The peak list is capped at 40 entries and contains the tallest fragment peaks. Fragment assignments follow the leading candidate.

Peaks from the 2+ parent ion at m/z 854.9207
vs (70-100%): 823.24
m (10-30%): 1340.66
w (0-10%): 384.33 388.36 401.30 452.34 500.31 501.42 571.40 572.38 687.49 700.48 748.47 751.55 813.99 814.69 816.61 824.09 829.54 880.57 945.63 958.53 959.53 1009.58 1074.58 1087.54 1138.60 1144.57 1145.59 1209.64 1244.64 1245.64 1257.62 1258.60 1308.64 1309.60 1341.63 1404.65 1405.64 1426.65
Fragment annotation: 401.30 y3 | 452.34 b1 | 500.31 y4 | 571.40 y5 | 572.38 y5 isotope | 700.48 y6 | 829.54 y7 | 958.53 y8 | 959.53 y8 isotope | 1009.58 b6 | 1138.60 b7 | 1144.57 y10 | 1145.59 y10 isotope | 1209.64 b8 | 1257.62 y11 | 1258.60 y11 isotope | 1308.64 b9 | 1309.60 b9 isotope
Possible identities:
1. [iTRAQ8plex]-M[Oxidation]LGEEEEAVPER | 99%
Elemental formula: C64[13C]7H117N18[15N]O27S
Theoretical neutral mass: 1707.8292 Da
Precursor error: -1.4 ppm
Bond coverage: 8 of 11
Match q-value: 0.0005
Protein match: Serine/threonine-protein kinase TAO2 (Taok2, Q9JLS3)
Order not shown by the fragments: G3-E4, P10-R12

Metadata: The sample material stems from Rattus rattus. The proteins underwent trypsin digestion. Setup: LTQ Orbitrap Velos, CID. Low-resolution MS/MS; allow 0.5 m/z on fragment masses.